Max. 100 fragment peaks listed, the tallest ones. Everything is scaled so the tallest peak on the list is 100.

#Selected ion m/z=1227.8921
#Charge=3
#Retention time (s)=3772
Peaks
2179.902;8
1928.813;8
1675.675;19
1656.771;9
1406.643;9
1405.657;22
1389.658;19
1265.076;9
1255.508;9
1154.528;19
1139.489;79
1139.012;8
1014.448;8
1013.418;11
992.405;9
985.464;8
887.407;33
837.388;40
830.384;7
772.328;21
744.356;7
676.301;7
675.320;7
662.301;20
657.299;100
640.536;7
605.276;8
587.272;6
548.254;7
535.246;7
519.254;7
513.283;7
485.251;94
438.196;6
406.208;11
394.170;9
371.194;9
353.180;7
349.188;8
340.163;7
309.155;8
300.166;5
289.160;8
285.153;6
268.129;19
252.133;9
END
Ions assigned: [(485.251, "y3"), (657.299, "y5"), (772.328, "y6"), (992.405, "y8"), (1139.489, "y9"), (1675.675, "y15"), (1928.813, "y18"), (1013.418, "y19²⁺"), (2179.902, "y21"), (1139.012, "y22²⁺"), (340.163, "b4"), (605.276, "b6"), (662.301, "b7"), (830.384, "b9"), (887.407, "b10"), (1154.528, "b13"), (1405.657, "b16"), (1656.771, "b19"), (587.272, "b6-H2O"), (252.133, "int GPP"), (268.129, "int GPP[+15.9949]"), (309.155, "int GPPG"), (349.188, "int PPGP"), (406.208, "int PGPPG"), (519.254, "int PP[+15.9949]GPPG"), (548.254, "int PQGHQ")]
Potential peptides: {"GPQGHQGPAGPP[+15.9949]GPPGPPGPPGVSGGGYDFGYDGDFYR": "less likely, 35%"}
Neutral mass: 3680.654 Da

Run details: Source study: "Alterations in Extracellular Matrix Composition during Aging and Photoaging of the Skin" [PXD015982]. The sample derives from Homo sapiens. Conditions of this sample: material: skin, hip; extract: insoluble ECM fraction (CNBr digest). The peptides result from digestion with trypsin. Acquisition instrument: LTQ Orbitrap Velos.